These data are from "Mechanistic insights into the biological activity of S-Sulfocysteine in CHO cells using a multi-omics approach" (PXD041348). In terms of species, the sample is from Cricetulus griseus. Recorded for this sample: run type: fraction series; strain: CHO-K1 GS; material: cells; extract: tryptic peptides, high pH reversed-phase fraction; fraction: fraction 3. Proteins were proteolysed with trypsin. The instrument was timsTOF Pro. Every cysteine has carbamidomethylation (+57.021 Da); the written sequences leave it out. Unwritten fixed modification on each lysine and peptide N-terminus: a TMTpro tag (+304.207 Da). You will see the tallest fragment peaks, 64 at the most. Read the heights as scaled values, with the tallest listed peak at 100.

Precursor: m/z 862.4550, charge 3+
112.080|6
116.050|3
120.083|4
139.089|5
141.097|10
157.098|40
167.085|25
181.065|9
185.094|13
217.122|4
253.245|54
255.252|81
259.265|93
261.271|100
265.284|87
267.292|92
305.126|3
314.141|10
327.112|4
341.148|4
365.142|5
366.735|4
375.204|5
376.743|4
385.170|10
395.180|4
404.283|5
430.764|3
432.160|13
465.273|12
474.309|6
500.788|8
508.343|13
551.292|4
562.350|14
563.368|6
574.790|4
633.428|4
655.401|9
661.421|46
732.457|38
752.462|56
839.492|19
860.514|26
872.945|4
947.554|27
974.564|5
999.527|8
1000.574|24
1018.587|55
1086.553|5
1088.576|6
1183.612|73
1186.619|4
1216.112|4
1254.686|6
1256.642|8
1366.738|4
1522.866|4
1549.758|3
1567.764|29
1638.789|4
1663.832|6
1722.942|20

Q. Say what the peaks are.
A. {"508.343": "y2 +GK", "655.401": "y3 +F", "752.462": "y4 +P", "839.492": "y5 +S", "999.527": "y6 +C", "1086.553": "y7 +S", "1183.612": "y8 +P", "1567.764": "y12", "1638.789": "y13 +A", "404.283": "b1 +V", "562.350": "b3 +AS", "661.421": "b4 +V", "732.457": "b5 +A", "860.514": "b6 +Q", "947.554": "b7 +S", "1018.587": "b8 +A", "1549.758": "y12-H2O", "1000.574": "b8-H2O", "633.428": "a4", "385.170": "int(APSE)", "120.083": "F immonium"}

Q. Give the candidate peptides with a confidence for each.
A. {"VASVAQSAPSEAPSCSPFGK": "firm, 99%"}

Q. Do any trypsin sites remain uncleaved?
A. No missed cleavages.

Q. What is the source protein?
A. 55 kDa erythrocyte membrane protein (Mpp1, G3HV90), residues 228 to 247 (not unique: other genes encoding it, 1).